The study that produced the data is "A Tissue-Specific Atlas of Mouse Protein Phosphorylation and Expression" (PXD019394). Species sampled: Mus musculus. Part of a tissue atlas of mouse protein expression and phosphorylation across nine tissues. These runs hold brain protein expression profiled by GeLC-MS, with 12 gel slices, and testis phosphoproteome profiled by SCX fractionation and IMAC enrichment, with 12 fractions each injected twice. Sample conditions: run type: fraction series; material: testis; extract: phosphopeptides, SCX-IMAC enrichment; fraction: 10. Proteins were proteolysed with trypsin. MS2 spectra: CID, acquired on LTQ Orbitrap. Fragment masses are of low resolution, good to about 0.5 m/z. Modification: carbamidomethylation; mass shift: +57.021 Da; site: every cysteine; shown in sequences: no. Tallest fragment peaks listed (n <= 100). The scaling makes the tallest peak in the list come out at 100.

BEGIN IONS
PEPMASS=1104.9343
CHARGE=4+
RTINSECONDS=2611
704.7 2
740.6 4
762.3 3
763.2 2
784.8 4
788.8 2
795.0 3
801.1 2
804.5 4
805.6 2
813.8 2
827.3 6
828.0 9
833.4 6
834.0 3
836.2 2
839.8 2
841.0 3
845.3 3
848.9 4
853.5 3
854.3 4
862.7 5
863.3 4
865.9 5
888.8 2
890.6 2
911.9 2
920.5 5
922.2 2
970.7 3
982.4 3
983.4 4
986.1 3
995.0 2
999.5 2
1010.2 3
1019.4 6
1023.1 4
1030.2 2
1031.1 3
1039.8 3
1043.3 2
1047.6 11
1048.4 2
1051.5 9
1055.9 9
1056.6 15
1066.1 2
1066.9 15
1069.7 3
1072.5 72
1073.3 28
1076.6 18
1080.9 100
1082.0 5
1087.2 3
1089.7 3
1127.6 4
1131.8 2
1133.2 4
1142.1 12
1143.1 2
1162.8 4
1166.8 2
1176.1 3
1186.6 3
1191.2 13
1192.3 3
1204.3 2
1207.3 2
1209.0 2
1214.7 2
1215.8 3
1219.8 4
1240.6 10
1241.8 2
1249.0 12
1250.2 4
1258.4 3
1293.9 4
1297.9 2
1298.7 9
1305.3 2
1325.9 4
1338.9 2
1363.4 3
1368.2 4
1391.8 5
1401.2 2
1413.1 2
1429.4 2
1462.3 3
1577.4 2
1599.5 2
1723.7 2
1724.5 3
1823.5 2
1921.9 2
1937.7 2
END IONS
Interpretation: S[Phospho]QLDDHPESDEENFVDVGDDS[Phospho]DDEKFTDADKGTATDAVK
Confidence: tentative
Alternatives: SQLDDHPES[Phospho]DEENFVDVGDDS[Phospho]DDEKFTDADKGTATDAVK, speculative; S[Phospho]QLDDHPESDEENFVDVGDDSDDEKFT[Phospho]DADKGTATDAVK, speculative; SQLDDHPES[Phospho]DEENFVDVGDDSDDEKFT[Phospho]DADKGTATDAVK, speculative
The doubt is over which residue is modified.
From protein: CCAAT/enhancer-binding protein zeta (Cebpz, P53569); Residues: 621-659; Taxon: Mus musculus; Neutral mass: 4415.708 Da
Explained peaks, taking the likeliest candidate: prec-H3PO4++++ (1080.9), y11 (1076.6), y22++ (1191.2), y24-H3PO4++ (1249.0), y22-H3PO4++ (1142.1), y19++ or b18++ (1047.6), y23++ (1240.6), b19-H3PO4++ or y20-H3PO4++ (1055.9), b16-H3PO4++ (920.5), y8 (762.3), y9 (890.6), b14 (1723.7), b16 (1937.7)